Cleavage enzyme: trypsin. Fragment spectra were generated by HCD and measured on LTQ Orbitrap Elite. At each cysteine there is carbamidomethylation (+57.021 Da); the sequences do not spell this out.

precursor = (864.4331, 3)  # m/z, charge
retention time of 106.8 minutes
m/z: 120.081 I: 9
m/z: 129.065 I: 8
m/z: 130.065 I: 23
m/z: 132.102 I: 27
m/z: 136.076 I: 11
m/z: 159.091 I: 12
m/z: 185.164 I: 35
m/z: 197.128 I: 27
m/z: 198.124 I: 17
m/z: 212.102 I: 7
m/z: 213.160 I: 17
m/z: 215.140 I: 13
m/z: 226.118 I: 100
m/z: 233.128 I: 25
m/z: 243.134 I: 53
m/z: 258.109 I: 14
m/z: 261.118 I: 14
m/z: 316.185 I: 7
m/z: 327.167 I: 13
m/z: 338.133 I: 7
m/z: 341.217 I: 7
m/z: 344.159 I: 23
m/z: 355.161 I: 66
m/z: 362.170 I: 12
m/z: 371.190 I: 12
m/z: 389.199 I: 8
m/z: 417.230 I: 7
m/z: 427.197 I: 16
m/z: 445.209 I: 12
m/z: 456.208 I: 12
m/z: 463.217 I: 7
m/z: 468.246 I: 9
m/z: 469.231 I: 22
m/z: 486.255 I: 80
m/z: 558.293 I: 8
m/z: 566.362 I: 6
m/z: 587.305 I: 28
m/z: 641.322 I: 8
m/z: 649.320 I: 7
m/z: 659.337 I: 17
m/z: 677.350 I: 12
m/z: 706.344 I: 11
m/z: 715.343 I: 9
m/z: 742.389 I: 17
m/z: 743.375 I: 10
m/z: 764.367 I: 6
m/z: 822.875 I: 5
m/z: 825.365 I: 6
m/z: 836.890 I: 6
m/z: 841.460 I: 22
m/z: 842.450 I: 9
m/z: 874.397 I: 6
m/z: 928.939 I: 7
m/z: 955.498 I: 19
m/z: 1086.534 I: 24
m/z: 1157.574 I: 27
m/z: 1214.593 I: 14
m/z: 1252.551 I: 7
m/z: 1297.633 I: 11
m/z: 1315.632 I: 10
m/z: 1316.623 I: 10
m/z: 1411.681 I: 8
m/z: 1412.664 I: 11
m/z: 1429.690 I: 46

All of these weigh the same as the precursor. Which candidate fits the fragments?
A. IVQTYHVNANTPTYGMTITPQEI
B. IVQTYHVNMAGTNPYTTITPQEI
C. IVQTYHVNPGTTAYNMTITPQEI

B, IVQTYHVNMAGTNPYTTITPQEI. Matched b and y ions per candidate: 9 for A, 15 for B and 9 for C.

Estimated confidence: 99%
Fragment assignments:
226.118	internal PQ
486.255	y(4)
355.161	internal PQE
243.134	y(2)-H2O
1429.690	b(13)
185.164	a(2)
587.305	y(5)
1157.574	b(10)
132.102	y(1)
197.128	internal TI-H2O
1086.534	b(9)
344.159	internal PYT-H2O
841.460	b(7)
469.231	y(4)-NH3
955.498	b(8)
213.160	b(2)
742.389	b(6)
198.124	internal PQ-CO
1214.593	b(11)
258.109	internal QE
327.167	internal TPQ
215.140	internal TI
362.170	internal PYT
371.190	y(3)-H2O
456.208	internal TPQE
677.350	internal PYTTIT
1297.633	b(12)-H2O
136.076	imm. Y
1412.664	b(13)-NH3
706.344	b(13)-H2O(2+)
1315.632	b(12)
468.246	y(4)-H2O
715.343	b(13)(2+)
389.199	y(3)
1411.681	b(13)-H2O
129.065	internal AG
341.217	b(3)
316.185	internal TTI
649.320	b(12)-H2O(2+)
463.217	internal PYTT
212.102	internal NP
836.890	b(15)-NH3(2+)